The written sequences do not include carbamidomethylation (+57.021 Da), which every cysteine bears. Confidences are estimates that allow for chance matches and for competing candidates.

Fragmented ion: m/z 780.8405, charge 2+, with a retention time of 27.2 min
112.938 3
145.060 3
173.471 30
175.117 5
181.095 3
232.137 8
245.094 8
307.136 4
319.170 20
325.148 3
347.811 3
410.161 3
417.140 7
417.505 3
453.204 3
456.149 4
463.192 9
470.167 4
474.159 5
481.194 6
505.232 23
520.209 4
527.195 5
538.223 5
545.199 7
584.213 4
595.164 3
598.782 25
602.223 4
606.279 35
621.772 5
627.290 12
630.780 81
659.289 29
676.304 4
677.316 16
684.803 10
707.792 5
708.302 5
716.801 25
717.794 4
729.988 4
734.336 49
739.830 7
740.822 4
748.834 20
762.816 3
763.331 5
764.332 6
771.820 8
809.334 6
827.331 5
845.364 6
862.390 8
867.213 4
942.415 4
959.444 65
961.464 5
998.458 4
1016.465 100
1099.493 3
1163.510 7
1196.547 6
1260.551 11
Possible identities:
- GAN[Deamidated]GPM[Oxidation]GPQGATGESGR 0.95
Formula: C60H97N21O26S | Calculated mass: 1559.6634 Da | Backbone bonds with an ion: 14 of 16 | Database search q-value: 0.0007 | Order not shown by the fragments: G1-A2, G13-E14
Assignments:
112.938 3 unassigned
145.060 3 internal SG
173.471 30 unassigned
175.117 5 y1
181.095 3 unassigned
232.137 8 y2
245.094 8 internal PM[Oxidation]
307.136 4 unassigned
319.170 20 y3
325.148 3 unassigned
347.811 3 unassigned
410.161 3 unassigned
417.140 7 internal N[Deamidated]GPM[Oxidation]
417.505 3 unassigned
453.204 3 unassigned
456.149 4 unassigned
463.192 9 unassigned
470.167 4 unassigned
474.159 5 unassigned
481.194 6 unassigned
505.232 23 y5
520.209 4 unassigned
527.195 5 unassigned
538.223 5 b7-CH4SO
545.199 7 b6
584.213 4 b7-H2O
595.164 3 unassigned
598.782 25 y13-CH4SO++
602.223 4 b7
606.279 35 y6
621.772 5 y13-H2O++
627.290 12 y14-CH4SO++
630.780 81 y13++
659.289 29 y14++
676.304 4 unassigned
677.316 16 y7
684.803 10 y15-CH4SO++
707.792 5 y15-H2O++
708.302 5 unassigned
716.801 25 y15++
717.794 4 unassigned
729.988 4 unassigned
734.336 49 y8
739.830 7 unassigned
740.822 4 unassigned
748.834 20 precursor-CH4SO++
762.816 3 unassigned
763.331 5 b9-CH4SO
764.332 6 unassigned
771.820 8 precursor-H2O++
809.334 6 unassigned
827.331 5 b9
845.364 6 y9-NH3
862.390 8 y9
867.213 4 unassigned
942.415 4 y10-NH3
959.444 65 y10
961.464 5 unassigned
998.458 4 y11-H2O
1016.465 100 y11
1099.493 3 unassigned
1163.510 7 y12
1196.547 6 y13-CH4SO
1260.551 11 y13

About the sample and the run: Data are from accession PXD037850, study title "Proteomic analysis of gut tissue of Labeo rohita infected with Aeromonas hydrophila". Species sampled: Labeo rohita. The sample: material: intestine tissue; treatment: vehicle (PBS injection); time: 48 hours post infection. Proteolysis: trypsin. Spectra from Orbitrap Fusion, fragmentation method HCD.